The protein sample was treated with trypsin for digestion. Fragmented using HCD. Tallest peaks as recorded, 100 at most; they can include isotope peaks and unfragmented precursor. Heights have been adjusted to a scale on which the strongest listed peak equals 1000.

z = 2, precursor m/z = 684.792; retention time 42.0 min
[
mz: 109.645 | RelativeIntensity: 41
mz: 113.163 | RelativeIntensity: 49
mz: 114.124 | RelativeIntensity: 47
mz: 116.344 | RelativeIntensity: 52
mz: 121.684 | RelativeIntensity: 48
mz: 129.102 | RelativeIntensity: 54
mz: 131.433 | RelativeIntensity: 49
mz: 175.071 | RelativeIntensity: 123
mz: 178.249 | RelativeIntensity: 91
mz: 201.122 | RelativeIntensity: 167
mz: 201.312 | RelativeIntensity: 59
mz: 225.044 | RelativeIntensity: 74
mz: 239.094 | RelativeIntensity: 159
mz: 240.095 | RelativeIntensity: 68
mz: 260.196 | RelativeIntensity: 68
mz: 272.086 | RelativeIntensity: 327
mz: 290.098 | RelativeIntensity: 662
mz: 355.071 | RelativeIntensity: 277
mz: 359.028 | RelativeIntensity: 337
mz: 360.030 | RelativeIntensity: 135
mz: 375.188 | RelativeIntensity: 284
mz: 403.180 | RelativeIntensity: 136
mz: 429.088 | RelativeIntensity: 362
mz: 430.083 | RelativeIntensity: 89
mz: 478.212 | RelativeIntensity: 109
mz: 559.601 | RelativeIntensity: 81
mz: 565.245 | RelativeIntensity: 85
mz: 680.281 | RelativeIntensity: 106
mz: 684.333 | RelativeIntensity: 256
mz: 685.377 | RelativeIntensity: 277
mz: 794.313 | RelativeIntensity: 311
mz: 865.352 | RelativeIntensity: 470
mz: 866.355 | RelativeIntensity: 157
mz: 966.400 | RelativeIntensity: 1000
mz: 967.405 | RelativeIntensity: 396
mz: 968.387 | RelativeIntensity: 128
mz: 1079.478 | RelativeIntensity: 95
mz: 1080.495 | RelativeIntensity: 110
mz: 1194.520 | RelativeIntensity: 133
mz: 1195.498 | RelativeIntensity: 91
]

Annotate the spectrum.
- y4, 478.212
- y5, 565.245
- y6, 680.281
- y7, 794.313
- y8, 865.352
- y9, 966.400
- y10, 1079.478
- y11, 1194.520
- b2, 175.071
- b3, 290.098
- b4, 403.180
- y1-H2O, 129.102
- b3-H2O, 272.086
- a4, 375.188
- y8 M+1, 866.355
- y9 M+1, 967.405

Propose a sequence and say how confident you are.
{"SSDITANDSSDEK": "99%"}